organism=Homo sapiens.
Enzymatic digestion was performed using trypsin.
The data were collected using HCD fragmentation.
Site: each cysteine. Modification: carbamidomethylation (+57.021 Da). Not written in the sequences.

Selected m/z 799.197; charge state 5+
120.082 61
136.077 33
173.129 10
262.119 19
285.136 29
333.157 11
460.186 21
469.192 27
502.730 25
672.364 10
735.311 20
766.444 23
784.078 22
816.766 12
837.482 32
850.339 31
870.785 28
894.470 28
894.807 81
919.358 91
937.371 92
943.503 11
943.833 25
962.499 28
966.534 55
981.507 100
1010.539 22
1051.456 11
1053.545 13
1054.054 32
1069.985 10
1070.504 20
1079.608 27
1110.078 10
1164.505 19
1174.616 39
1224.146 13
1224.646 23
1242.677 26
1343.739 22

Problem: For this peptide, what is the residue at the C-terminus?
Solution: It is lysine (K).

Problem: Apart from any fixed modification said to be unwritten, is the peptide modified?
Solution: None to report.

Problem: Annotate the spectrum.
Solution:
766.444  y(7)
837.482  y(8)
966.534  y(9)
1079.608  y(10)
1242.677  y(11)
1343.739  y(12)
672.364  y(12)(2+)
1053.545  y(19)(2+)
1110.078  y(20)(2+)
1174.616  y(21)(2+)
1224.146  y(22)(2+)
870.785  y(23)(3+)
894.470  y(24)(3+)
943.503  y(25)(3+)
962.499  y(26)(3+)
981.507  y(27)(3+)
285.136  b(2)
735.311  b(6)
850.339  b(7)
937.371  b(8)
469.192  b(8)(2+)
1164.505  b(11)
1224.646  y(11)-18
919.358  b(8)-18
460.186  b(8)-18(2+)
262.119  internal GGF
333.157  internal GGFA
120.082  imm. F
136.077  imm. Y
894.807  y(24)(3+) M+1
943.833  y(25)(3+) M+1

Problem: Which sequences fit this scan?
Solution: FHYGTEDSLGGFAYVEISSKEMTVTYIEASGKSLFK, probability 0.99

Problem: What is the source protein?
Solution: Tartrate-resistant acid phosphatase type 5 (ACP5, P13686), residues 281 to 316.

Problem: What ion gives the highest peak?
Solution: The ion y(27)(3+) accounts for m/z 981.507: the last 27 residues (GGFAYVEISSKEMTVTYIEASGKSLFK), charge 3+.